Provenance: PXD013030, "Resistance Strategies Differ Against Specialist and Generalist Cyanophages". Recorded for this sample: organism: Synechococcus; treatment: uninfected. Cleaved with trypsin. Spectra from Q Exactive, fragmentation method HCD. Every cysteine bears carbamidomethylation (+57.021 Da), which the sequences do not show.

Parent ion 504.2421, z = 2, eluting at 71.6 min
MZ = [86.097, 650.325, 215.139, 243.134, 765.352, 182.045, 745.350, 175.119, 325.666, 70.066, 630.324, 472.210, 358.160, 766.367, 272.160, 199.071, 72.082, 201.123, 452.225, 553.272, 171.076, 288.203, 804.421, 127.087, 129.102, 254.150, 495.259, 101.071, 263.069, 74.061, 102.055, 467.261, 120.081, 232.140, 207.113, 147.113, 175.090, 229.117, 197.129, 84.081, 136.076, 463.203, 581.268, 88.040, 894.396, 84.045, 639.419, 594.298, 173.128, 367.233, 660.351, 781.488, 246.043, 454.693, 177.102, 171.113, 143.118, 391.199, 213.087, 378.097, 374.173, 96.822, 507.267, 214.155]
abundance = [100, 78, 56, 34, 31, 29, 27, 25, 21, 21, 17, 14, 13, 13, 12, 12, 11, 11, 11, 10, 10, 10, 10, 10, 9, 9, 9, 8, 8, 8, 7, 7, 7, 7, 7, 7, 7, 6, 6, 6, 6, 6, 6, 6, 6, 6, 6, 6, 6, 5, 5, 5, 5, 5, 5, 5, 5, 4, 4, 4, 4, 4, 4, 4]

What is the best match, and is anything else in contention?
  LEDPTGYGR (99%)

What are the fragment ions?
imm(L/I) 86.097, y6 650.325, a2 215.139, b2 243.134, y7 765.352, y1 175.119, y6^2 325.666, imm(P) 70.066, b3 358.160, y4 452.225, y5 553.272, imm(T) 74.061, imm(E) 102.055, y2 232.140, imm(Y) 136.076, imm(D) 88.040, y8 894.396, imm(E-H2O) 84.045, internal-DP 213.087, y7-H2O^2 374.173

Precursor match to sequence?
The m/z calculates to 504.2433, so the error is -2.3 ppm.

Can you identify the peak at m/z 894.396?
The m/z 894.396 peak is y8, meaning the last 8 residues (EDPTGYGR), charge 1+.

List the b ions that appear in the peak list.
b2 and b3.